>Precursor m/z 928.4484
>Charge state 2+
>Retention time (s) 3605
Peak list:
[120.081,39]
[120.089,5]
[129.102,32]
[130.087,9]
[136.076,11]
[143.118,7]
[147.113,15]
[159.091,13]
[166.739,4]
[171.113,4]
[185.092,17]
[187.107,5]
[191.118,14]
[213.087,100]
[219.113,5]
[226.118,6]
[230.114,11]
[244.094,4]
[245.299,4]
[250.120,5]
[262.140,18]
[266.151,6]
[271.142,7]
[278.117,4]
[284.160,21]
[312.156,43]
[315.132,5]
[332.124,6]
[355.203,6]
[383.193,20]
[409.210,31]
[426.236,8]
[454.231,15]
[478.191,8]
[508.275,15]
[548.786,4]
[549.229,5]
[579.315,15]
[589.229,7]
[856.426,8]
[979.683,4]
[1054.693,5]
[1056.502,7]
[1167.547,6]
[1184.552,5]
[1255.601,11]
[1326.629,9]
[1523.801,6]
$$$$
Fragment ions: 147.113 (y1); 262.140 (y2); 409.210 (y3); 508.275 (y4); 579.315 (y5); 856.426 (y7); 1056.502 (y9); 1184.552 (y10); 1255.601 (y11); 1326.629 (y12); 219.113 (b2); 129.102 (y1-18); 130.087 (y1-17); 1167.547 (y10-17); 191.118 (a2); 271.142 (int AAQ); 312.156 (int PDV); 315.132 (int AEN); 383.193 (int PDVA); 454.231 (int PDVAA); 478.191 (int AENY); 120.081 (imm(F)); 136.076 (imm(Y))
Leading candidate: AFPDVAAQAENYAVFDK
Posterior probability: 99%
Other contenders: nothing close
Modified residues: none
Formula: C85H122N20O27
Precursor mass error: +1.8 ppm
Share of listed intensity explained: 57%
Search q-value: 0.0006
Observed mass: 1854.882 Da
Order not shown by the fragments: A1-F2, P3-V5, A9-E10, N11-Y12

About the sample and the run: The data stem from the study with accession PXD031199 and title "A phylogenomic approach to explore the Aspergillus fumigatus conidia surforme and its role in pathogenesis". Experimental condition: material: conidial surface peptides (trypsin shaving); medium: potato dextrose agar. The enzyme used for digestion was trypsin. Spectra from Q Exactive HF.